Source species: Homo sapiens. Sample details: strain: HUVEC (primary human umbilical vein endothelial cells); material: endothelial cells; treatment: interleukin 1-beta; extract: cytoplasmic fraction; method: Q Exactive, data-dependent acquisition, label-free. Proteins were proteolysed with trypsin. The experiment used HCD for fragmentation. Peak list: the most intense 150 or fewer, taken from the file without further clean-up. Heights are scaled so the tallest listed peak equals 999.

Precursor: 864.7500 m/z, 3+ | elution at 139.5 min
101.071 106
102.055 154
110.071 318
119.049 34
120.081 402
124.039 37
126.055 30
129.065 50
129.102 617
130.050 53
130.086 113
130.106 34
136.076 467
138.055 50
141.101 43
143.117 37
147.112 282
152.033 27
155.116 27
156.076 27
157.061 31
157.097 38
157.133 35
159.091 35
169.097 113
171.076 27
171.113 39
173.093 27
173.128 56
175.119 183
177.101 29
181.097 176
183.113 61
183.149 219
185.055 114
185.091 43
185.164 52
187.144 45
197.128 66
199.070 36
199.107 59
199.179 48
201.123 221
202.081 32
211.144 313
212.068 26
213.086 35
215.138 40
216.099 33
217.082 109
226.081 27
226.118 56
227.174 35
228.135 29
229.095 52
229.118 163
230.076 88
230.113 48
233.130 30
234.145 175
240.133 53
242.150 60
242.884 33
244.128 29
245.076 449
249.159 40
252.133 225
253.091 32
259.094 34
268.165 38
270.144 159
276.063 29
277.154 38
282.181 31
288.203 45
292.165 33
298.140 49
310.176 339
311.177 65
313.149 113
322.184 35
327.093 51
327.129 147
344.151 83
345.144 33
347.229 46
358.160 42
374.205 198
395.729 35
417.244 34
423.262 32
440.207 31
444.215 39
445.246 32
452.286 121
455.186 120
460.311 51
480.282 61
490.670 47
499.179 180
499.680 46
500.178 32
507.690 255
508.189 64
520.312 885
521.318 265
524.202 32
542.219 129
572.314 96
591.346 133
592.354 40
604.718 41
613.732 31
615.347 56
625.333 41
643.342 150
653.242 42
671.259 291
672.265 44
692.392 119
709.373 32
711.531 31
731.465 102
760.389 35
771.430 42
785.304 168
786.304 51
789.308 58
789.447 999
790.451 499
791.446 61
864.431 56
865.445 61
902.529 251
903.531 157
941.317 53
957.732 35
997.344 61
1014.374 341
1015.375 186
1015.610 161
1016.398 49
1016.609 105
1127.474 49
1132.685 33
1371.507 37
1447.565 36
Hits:
* [+43.0058]-M[+15.9949]ENQSENNDIDEVIIPTAPLYK | probable
Modified residues: carbamylation on the N-terminus and oxidation on M1
Formula: C110H174N28O42S
Theoretical neutral mass: 2591.2061 Da
Precursor error: +8.5 ppm
Intensity explained: 43%
Cleavages seen: 9 of 21
Protein match: Tumor susceptibility gene 101 protein (TSG101, Q99816)
Order not shown by the fragments: M1-V13
Fragment annotation: 147.112 = y1, 310.176 = y2, 423.262 = y3, 520.312 = y4, 591.346 = y5, 692.392 = y6, 789.447 = y7, 902.529 = y8, 1015.610 = y9, 129.102 = y1-H2O, 130.086 = y1-NH3, 292.165 = y2-H2O, 771.430 = y7-H2O, 252.133 = internal PTA-H2O, 270.144 = internal PTA, 282.181 = internal APL, 358.160 = internal IDE, 374.205 = internal PLY, 445.246 = internal APLY, 480.282 = internal PTAPL, 643.342 = internal PTAPLY, 101.071 = imm Q, 102.055 = imm E, 136.076 = imm Y, 130.106 = y1-H2O isotope, 311.177 = y2 isotope, 521.318 = y4 isotope, 592.354 = y5 isotope, 790.451 = y7 isotope, 903.531 = y8 isotope, 1016.609 = y9 isotope